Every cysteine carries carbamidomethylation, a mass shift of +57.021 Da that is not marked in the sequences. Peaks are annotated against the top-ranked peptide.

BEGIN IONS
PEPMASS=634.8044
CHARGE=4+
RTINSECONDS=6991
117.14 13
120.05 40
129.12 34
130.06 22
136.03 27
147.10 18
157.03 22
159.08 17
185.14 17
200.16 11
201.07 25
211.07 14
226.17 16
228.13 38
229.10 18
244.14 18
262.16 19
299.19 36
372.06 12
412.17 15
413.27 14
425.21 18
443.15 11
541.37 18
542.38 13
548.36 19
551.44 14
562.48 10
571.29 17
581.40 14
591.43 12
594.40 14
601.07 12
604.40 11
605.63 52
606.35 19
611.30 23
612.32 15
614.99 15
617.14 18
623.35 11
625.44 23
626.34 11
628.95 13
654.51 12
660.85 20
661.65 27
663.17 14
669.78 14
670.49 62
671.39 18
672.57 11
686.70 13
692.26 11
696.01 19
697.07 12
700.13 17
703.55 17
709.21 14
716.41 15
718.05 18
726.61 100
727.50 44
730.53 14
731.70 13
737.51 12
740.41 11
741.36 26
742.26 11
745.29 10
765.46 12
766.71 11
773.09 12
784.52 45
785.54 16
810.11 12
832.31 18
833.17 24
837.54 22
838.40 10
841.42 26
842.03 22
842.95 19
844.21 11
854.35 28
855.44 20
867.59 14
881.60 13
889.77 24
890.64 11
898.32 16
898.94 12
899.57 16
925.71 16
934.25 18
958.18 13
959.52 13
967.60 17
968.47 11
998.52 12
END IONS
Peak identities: 129.12 y1-H2O, 136.03 imm(Y), 147.10 y1, 159.08 imm(W), 200.16 a2, 228.13 b2, 244.14 y2-H2O, 262.16 y2, 299.19 b3, 425.21 y3, 541.37 b5, 611.30 y4, 670.49 y10^2+, 726.61 y11^2+, 741.36 b7, 742.26 b7 13C, 784.52 y12^2+, 841.42 y13^2+, 854.35 y6, 998.52 y16^2+
Potential peptides:
  VQALEEANNDLEN[+0.9840]KIQDWYDK, probability 40%
  VQALEEANN[+0.9840]DLENKIQDWYDK, probability 25%
  VQALEEANNDLENKIQ[+0.9840]DWYDK, probability 15%
  VQALEEAN[+0.9840]NDLENKIQDWYDK, probability 5%
Too few site-determining ions to place the modification firmly.
Measured neutral mass: 2535.188 Da

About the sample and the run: Source organism: Homo sapiens. Sample conditions: material: neuron-derived exosomes from blood plasma; clinical group: Parkinson disease; extract: L1CAM immunocapture, S-trap tryptic digest. The proteins underwent trypsin digestion. How were the spectra acquired? On Orbitrap Fusion, using HCD. Fragments were measured at unit resolution, so match them within 0.5 m/z.